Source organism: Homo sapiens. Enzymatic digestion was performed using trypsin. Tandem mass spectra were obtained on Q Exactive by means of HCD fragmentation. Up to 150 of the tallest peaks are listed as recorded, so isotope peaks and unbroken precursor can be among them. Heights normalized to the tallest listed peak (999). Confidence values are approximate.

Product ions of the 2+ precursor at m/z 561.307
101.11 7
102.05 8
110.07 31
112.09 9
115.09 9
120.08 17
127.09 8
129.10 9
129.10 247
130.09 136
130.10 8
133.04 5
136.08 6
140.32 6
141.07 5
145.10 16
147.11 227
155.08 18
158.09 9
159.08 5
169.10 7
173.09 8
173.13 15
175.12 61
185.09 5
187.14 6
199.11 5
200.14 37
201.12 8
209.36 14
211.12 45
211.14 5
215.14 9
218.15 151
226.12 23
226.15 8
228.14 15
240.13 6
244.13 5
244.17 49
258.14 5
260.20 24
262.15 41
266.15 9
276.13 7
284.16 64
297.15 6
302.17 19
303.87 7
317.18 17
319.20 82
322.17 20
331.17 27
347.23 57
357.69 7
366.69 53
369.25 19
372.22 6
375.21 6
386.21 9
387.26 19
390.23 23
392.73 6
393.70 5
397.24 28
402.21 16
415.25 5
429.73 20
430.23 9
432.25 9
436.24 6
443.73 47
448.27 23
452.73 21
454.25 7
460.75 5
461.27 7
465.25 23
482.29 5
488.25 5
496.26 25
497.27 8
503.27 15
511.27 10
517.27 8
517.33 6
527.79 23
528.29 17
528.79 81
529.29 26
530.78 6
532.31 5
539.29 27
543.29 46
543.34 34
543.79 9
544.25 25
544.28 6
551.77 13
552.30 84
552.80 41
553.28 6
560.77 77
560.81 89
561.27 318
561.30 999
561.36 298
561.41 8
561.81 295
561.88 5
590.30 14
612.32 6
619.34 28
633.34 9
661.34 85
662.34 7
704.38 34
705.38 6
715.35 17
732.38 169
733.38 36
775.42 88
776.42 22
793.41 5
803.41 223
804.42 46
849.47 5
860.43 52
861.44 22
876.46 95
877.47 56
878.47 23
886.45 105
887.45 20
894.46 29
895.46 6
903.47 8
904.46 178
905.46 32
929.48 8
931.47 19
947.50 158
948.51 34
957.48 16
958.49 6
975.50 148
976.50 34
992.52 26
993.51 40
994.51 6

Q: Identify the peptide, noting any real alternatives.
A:
  ARFQSAAATAK 99%

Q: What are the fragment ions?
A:
- 101.11: K immonium
- 112.09: R-NH3 immonium
- 120.08: F immonium
- 129.10: y1-H2O+
- 130.09: y1-NH3+
- 130.10: y1-H2O+ iso1
- 141.07: int(SA-H2O)
- 145.10: int(AT-CO)
- 147.11: y1+
- 155.08: int(AT-H2O)
- 159.08: int(SA)
- 173.09: int(AT)
- 200.14: y2-H2O+
- 201.12: y2-NH3+
- 211.12: b2-NH3+
- 218.15: y2+
- 226.12: int(AAT-H2O)
- 228.14: b2+
- 244.13: int(AAT)
- 258.14: y6-NH3++
- 276.13: int(FQ)
- 302.17: y3-NH3+
- 319.20: y3+
- 322.17: b6-H2O++
- 331.17: b6++
- 357.69: b7-H2O++
- 366.69: b7++
- 372.22: y4-H2O+
- 375.21: b3+
- 390.23: y4+
- 393.70: b8-NH3++
- 402.21: b8++
- 443.73: b9-H2O++
- 452.73: b9++
- 461.27: y5+
- 488.25: b10++
- 503.27: b4+
- 517.27: y10-NH3++
- 532.31: y6+
- 552.30: parent-H2O++
- 552.80: parent-H2O++ iso1
- 561.30: parent++
- 561.81: parent++ iso1
- 590.30: b5+
- 619.34: y7+
- 633.34: a6+
- 661.34: b6+
- 662.34: b6+ iso1
- 704.38: a7+
- 705.38: a7+ iso1
- 715.35: b7-NH3+
- 732.38: b7+
- 733.38: b7+ iso1
- 775.42: a8+
- 776.42: a8+ iso1
- 803.41: b8+
- 804.42: b8+ iso1
- 876.46: a9+
- 877.47: a9+ iso1
- 878.47: a9+ iso2
- 886.45: b9-H2O+
- 887.45: b9-H2O+ iso1
- 894.46: y9+
- 895.46: y9+ iso1
- 904.46: b9+
- 905.46: b9+ iso1
- 947.50: a10+
- 948.51: a10+ iso1
- 957.48: b10-H2O+
- 958.49: b10-H2O+ iso1
- 975.50: b10+
- 976.50: b10+ iso1

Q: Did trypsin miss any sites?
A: Cleavage did not occur after R2; the total is 1.

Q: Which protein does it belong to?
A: Splicing regulator ARVCF (ARVCF, O00192), residues 847 to 857.

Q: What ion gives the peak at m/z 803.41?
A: mz=803.41; ion=b8+; description=the first 8 residues (ARFQSAAA), charge 1+

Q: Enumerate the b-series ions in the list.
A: b2, b3, b4, b5, b6, b7, b8, b9 and b10.